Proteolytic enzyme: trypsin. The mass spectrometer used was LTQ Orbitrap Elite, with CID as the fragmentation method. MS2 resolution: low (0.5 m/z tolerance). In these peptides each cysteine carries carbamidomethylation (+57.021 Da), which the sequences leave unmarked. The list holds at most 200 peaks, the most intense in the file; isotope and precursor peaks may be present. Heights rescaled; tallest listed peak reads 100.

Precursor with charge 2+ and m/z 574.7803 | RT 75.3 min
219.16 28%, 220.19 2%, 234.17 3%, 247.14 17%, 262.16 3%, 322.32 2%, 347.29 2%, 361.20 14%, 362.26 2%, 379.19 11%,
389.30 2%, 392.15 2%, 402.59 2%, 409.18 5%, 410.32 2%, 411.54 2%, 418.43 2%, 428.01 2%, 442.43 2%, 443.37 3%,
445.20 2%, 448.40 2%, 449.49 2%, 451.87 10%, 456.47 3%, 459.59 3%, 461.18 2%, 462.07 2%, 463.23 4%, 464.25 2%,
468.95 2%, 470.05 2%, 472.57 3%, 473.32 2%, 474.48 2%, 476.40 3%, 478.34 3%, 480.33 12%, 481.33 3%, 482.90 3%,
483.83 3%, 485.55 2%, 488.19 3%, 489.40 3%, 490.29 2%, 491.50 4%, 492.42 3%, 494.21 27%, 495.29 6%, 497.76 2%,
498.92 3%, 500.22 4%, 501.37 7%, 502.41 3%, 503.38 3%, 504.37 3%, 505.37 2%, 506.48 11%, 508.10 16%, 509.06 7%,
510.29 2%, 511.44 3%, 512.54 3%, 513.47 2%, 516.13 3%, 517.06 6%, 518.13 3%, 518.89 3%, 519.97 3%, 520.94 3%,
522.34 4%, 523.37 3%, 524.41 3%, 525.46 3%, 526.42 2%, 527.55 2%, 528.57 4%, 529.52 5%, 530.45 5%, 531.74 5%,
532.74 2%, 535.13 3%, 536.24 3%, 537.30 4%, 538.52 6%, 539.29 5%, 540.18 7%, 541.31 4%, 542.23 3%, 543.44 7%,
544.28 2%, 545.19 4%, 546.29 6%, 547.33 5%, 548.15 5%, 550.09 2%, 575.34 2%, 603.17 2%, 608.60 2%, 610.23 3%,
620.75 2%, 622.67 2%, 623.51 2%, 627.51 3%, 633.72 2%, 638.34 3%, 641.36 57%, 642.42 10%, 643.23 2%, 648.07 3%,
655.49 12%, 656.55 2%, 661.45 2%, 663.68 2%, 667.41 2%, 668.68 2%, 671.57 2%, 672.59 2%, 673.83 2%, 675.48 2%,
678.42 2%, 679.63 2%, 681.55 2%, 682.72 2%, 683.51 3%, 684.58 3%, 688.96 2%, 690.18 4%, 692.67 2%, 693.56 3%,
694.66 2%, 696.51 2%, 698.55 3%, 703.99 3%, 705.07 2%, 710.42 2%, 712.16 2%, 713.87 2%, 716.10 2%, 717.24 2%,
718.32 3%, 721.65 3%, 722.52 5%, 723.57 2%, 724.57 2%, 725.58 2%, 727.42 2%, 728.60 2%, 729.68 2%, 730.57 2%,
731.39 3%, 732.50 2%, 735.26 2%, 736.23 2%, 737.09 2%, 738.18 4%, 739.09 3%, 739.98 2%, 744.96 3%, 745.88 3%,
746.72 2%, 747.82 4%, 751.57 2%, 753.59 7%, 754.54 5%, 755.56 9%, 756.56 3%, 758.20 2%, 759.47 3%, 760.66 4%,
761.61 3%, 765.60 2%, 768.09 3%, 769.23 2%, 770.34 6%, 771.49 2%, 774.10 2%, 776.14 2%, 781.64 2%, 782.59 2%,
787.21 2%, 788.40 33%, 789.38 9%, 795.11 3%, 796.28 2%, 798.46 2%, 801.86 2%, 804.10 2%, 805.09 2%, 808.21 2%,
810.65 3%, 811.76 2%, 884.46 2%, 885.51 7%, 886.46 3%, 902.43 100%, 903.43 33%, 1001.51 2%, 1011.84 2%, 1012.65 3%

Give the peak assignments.
y(3)+ +GFR = 379.19, y(4)+ +D = 494.21, y(5)+ +F = 641.36, y(6)+ +F = 788.40, y(7)+ +N = 902.43, y(7)++ = 451.87, b(2)+ +FV = 247.14, b(3)+ +N = 361.20, b(5)+ +FF = 655.49, y(7)-H2O+ = 884.46, b(5)-NH3+ = 638.34, a(2)+ = 219.16, a(4)+ = 480.33, b(3)+ iso1 = 362.26, y(4)+ iso1 = 495.29, y(5)+ iso1 = 642.42, b(5)+ iso1 = 656.55, y(6)+ iso1 = 789.38, y(7)+ iso1 = 903.43

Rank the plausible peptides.
FVNFFDGFR
Confidence in the match: very strong

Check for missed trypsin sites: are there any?
Count: 0.

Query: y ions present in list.
y3, y4, y5, y6 and y7.